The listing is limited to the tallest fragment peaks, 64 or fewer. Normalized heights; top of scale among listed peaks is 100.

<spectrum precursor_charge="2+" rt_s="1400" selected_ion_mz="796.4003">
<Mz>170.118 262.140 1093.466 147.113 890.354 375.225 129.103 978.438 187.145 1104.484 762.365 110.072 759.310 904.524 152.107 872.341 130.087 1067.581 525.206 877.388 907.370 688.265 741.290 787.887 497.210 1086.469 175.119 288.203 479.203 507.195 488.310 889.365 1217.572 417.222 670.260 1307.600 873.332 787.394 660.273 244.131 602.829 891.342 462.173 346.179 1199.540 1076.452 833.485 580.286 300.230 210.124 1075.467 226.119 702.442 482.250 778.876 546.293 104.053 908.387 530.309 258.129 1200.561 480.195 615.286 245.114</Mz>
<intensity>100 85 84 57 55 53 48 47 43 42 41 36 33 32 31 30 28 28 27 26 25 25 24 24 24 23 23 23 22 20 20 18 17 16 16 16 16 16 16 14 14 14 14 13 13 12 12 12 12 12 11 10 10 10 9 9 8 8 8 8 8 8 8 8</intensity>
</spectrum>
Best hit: ESGNHYAMK[hydroxyisobutyryl]ILDK (probable, 90%)
Modified residues: hydroxyisobutyrylation on K9
Elemental formula: C69H110N18O23S
Calculated mass: 1590.7712 Da
Precursor error: +9.3 ppm
Explained intensity: 56%
Bonds covered: 9 of 12
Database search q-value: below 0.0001
Source protein: cAMP-dependent protein kinase catalytic subunit alpha (Prkaca, P05132)
Protein's organism: Mus musculus
Observed mass: 1590.786 Da
Ions assigned:
ion	m/z
y1	147.113
y2	262.140
y3	375.225
y4	488.310
y5	702.442
y6	833.485
y7	904.524
y8	1067.581
y9(2+)	602.829
b5	525.206
b6	688.265
b7	759.310
b8	890.354
b9	1104.484
b10	1217.572
y1-18	129.103
y1-17	130.087
y2-18	244.131
y2-17	245.114
b5-18	507.195
b6-18	670.260
b7-18	741.290
b8-18	872.341
b8-17	873.332
b9-18	1086.469
a5	497.210
a6	660.273
p-18(2+)	787.394
p-17(2+)	787.887
int. MK[hydroxyisobutyryl]	346.179
int. YAMK[hydroxyisobutyryl]	580.286
imm(M)	104.053
imm(H)	110.072

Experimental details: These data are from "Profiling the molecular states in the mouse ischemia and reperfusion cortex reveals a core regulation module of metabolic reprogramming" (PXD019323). Material from Mus musculus was analysed. Digestion was done with trypsin. Instrument: Q Exactive Plus, HCD.